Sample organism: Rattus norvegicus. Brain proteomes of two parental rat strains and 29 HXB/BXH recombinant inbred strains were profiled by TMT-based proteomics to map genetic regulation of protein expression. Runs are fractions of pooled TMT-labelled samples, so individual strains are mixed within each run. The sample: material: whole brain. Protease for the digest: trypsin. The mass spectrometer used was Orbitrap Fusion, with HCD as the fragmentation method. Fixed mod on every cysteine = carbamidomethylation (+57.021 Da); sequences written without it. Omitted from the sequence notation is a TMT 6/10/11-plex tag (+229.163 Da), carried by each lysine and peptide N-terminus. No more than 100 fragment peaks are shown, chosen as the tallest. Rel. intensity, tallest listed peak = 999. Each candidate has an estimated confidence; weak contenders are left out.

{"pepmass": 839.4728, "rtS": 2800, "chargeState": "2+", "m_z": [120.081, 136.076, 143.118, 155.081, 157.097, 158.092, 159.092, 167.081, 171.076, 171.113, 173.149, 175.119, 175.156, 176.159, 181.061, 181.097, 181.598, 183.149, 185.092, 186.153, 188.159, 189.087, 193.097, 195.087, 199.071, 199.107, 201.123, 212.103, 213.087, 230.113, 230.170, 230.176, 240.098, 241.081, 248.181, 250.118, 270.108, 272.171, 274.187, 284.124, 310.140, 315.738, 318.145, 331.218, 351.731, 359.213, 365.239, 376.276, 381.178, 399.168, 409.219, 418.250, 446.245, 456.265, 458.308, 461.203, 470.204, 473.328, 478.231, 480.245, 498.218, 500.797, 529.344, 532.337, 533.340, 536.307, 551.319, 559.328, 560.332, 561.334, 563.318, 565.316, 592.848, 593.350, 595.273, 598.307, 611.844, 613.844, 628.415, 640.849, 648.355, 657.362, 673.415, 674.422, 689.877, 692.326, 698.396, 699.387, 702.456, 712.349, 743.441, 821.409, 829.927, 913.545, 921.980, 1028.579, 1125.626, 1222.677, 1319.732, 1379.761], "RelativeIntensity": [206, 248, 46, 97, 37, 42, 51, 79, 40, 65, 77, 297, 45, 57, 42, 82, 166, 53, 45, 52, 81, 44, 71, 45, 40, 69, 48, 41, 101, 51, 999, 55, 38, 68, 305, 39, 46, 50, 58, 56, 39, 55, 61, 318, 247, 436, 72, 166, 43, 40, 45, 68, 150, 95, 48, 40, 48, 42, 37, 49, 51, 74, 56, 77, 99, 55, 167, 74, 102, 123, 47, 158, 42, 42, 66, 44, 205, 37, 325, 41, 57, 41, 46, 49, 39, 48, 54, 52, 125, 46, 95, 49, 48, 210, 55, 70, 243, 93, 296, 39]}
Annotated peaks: y1-17 at 158.09, y1 at 175.12, cleaved tag at 230.17, int PDA at 284.12, int PPD at 310.14, a1 at 331.22, b1 at 359.21, int PPDA at 381.18, b2 at 456.27, y4 at 458.31, int PPPDA at 478.23, int PPDAV at 480.25, int PDAVD at 498.22, y5 at 529.34, y11(2+) at 563.32, int PPDAVD at 595.27, y12(2+) at 611.84, y6 at 628.42, y7 at 743.44, y9 at 913.55, y10 at 1028.58, y11 at 1125.63, y12 at 1222.68, y13 at 1319.73
Sequence: EPPPDAVDVAGLLR 0.99
Modified residues: only the fixed ones; Monoisotopic mass: 1676.9300 Da; Precursor error: +0.6 ppm; Explained intensity: 43%; Backbone bonds with an ion: 10 of 13; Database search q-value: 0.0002; Protein match: Malonyl-CoA-acyl carrier protein transacylase (Mcat, D3ZPF2); Location: 25-38; Measured neutral mass: 1676.931 Da; Residues whose order the peaks leave open: A6-V7, G11-L13